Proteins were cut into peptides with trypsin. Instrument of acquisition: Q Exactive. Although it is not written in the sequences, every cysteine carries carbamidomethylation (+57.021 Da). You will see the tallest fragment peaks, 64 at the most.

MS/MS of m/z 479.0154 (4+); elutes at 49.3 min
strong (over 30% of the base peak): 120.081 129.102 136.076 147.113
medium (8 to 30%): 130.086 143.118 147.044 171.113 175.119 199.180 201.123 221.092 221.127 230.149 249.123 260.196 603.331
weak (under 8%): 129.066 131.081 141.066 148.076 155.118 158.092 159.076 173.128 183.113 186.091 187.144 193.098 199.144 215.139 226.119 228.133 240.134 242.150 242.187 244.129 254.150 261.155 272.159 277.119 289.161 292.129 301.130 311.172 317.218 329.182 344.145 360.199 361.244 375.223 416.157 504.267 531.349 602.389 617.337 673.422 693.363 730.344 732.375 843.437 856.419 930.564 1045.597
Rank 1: YGAVTFTKN[Deamidated]EKAAAVTIK
Est. probability: 95%
Other contenders: none found
Molecular formula: C87H141N21O27
Monoisotopic mass: 1912.0306 Da
Precursor error: +1.0 ppm
Intensity explained: 75%
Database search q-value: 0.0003
Residues whose order the peaks leave open: Y1-G2, V4-K8, E10-K11, A14-V15
Peak identities:
m/z 147.113: y(1)
m/z 260.196: y(2)
m/z 361.244: y(3)
m/z 531.349: y(5)
m/z 602.389: y(6)
m/z 673.422: y(7)
m/z 930.564: y(9)
m/z 1045.597: y(10)
m/z 221.092: b(2)
m/z 292.129: b(3)
m/z 129.102: y(1)-H2O
m/z 130.086: y(1)-NH3
m/z 242.187: y(2)-H2O
m/z 193.098: a(2)
m/z 129.066: internal GA
m/z 143.118: internal AV-CO
m/z 171.113: internal AV
m/z 173.128: internal VT-CO
m/z 183.113: internal VT-H2O
m/z 187.144: internal TI-CO
m/z 201.123: internal VT
m/z 215.139: internal TI
m/z 221.127: internal TF-CO
m/z 228.133: internal GAV
m/z 230.149: internal TK
m/z 242.150: internal AAV
m/z 244.129: internal KN[Deamidated]
m/z 249.123: internal TF
m/z 254.150: internal AVT-H2O
m/z 272.159: internal AVT
m/z 311.172: internal EKA-H2O
m/z 329.182: internal EKA
m/z 120.081: immonium F
m/z 136.076: immonium Y